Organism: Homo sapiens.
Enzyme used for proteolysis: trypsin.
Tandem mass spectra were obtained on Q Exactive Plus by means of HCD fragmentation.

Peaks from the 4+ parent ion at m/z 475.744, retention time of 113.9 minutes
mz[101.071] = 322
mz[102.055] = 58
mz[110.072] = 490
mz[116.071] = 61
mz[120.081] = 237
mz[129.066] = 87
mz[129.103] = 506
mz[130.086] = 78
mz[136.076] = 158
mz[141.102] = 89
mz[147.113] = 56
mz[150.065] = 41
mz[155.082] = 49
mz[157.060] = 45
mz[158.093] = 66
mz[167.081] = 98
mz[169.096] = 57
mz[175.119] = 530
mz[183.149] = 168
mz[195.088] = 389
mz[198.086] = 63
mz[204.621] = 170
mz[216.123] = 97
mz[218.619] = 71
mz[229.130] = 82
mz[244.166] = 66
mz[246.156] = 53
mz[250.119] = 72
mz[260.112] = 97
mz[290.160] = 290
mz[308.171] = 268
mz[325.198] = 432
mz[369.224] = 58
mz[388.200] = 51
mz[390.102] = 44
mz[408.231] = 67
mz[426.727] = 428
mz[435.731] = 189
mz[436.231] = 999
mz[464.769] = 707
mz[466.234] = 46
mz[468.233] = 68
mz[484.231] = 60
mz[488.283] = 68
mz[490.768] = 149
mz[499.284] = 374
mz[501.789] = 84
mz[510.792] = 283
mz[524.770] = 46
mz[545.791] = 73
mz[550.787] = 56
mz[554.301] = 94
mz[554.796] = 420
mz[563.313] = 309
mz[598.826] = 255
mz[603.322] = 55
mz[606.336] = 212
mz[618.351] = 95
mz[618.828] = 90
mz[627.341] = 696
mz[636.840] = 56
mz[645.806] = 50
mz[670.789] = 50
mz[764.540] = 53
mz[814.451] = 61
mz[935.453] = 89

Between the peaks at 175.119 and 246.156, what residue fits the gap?
A residue mass of 71.037, that of alanine (A), matches the observed gap of 71.037.

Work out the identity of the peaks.
101.071: imm(Q), 110.072: imm(H), 129.066: int. GA, 155.082: int. PG, 158.093: y1-NH3, 175.119: y1, 195.088: b2, 218.619: b4++, 229.130: y2-NH3, 246.156: y2, 290.160: b3-H2O, 308.171: b3, 436.231: b4, 464.769: y9++, 499.284: y10-H3PO4++, 563.313: y11-H3PO4++, 598.826: y12-H3PO4++, 606.336: b6, 618.351: y6, 627.341: y13-H3PO4++, 814.451: y8-NH3

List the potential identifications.
HGLQLGAQS(+79.97)PGRGTTLAR (confident)

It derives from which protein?
Zinc finger protein 687 (ZNF687, Q8N1G0), residues 1049 to 1066.